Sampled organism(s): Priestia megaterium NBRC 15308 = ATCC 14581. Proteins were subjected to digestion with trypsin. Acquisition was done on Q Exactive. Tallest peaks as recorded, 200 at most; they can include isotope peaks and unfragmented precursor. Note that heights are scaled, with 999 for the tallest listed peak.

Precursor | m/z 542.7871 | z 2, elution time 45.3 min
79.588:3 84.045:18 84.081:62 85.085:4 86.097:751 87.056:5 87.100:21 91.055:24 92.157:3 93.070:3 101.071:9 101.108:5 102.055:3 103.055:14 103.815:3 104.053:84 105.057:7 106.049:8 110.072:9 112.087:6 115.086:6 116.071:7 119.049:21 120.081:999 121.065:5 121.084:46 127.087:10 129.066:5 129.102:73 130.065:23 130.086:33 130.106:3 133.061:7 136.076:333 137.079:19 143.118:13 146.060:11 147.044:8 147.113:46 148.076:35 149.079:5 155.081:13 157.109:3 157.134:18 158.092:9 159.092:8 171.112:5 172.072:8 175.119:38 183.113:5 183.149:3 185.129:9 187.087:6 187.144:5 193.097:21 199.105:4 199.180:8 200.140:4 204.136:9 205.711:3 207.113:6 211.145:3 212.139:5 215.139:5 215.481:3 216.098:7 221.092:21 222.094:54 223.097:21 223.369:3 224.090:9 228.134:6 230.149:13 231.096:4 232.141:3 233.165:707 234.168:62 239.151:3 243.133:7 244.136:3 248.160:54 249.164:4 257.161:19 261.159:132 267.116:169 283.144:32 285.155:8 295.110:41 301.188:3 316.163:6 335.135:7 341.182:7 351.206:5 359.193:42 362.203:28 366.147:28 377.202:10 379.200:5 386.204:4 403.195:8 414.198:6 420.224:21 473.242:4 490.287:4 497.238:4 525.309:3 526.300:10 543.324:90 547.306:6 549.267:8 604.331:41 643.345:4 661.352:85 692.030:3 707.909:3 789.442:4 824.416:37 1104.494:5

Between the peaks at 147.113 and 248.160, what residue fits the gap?
The residue mass of threonine (T) is 101.048, which matches the gap of 101.047.

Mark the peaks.
147.113 → y_1
248.160 → y_2
377.202 → y_3
490.287 → y_4
547.306 → y_5
604.331 → y_6
661.352 → y_7
824.416 → y_8
261.159 → b_2
129.102 → y_1-H2O
130.086 → y_1-NH3
230.149 → y_2-H2O
359.193 → y_3-H2O
643.345 → y_7-H2O
233.165 → a_2
143.118 → int(GI-CO)
171.112 → int(GI)
172.072 → int(GGG)
193.097 → int(YG-CO)
215.139 → int(IE-CO)
221.092 → int(YG)
228.134 → int(GGI)
231.096 → int(ET)
243.133 → int(IE)
285.155 → int(GGGI)
335.135 → int(YGGG)
84.045 → Imm-E-H2O
84.081 → Imm-K-NH3
86.097 → Imm-L/I
101.108 → Imm-K
102.055 → Imm-E
120.081 → Imm-F
136.076 → Imm-Y
85.085 → Imm-K-NH3 iso1
87.100 → Imm-L/I iso1
121.084 → Imm-F iso1
130.106 → y_1-H2O iso1
137.079 → Imm-Y iso1
234.168 → a_2 iso1
249.164 → y_2 iso1

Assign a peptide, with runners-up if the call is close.
LFYGGGIETK
Certainty: near certain

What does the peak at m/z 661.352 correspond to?
That peak, m/z 661.352, is y_7: the last 7 residues (GGGIETK), charge 1+.